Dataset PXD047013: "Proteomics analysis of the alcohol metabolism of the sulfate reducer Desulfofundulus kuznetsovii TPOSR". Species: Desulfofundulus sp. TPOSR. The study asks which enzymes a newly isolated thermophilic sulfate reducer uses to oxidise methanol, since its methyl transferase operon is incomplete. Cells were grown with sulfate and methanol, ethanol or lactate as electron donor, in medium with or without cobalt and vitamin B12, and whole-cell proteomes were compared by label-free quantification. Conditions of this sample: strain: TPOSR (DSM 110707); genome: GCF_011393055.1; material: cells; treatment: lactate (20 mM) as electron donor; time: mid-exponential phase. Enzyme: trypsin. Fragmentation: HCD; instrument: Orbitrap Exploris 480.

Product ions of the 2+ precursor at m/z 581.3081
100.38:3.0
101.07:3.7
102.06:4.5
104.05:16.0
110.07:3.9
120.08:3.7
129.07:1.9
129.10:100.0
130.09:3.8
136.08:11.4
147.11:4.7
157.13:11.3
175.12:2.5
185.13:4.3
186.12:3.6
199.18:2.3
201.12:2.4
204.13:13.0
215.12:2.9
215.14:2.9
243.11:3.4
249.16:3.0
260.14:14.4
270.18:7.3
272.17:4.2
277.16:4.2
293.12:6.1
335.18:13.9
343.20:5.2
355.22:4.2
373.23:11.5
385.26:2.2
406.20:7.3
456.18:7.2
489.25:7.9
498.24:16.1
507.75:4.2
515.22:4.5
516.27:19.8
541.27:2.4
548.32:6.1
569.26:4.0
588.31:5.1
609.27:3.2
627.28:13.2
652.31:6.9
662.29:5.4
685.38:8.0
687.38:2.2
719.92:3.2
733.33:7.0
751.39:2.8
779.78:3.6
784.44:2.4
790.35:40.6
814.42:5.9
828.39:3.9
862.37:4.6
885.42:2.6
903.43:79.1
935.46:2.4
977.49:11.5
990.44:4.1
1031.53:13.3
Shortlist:
1. AIYEHYLPR - fairly confident
Theoretical neutral mass: 1160.5978 Da
Precursor mass error: +3.3 ppm
Cleavages seen: 7 of 8
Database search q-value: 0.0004
Measured neutral mass: 1160.602 Da
Residues the ladder does not order: A1-I2
Assigned peaks: 102.06 Imm-E, 110.07 Imm-H, 136.08 Imm-Y, 157.13 a2, 175.12 y1, 185.13 b2, 272.17 y2, 343.20 y5(2+), 385.26 y3, 489.25 y7(2+), 548.32 y4, 685.38 y5, 814.42 y6, 977.49 y7
Probable co-eluting peptide: MKLYEYMGK, 2+, precursor 581.79. Ions: 147.11 y1, 204.13 y2, 260.14 b2, 335.18 y3, 373.23 b3, 498.24 y4, 627.28 y5, 790.35 y6, 828.39 b6, 903.43 y7, 1031.53 y8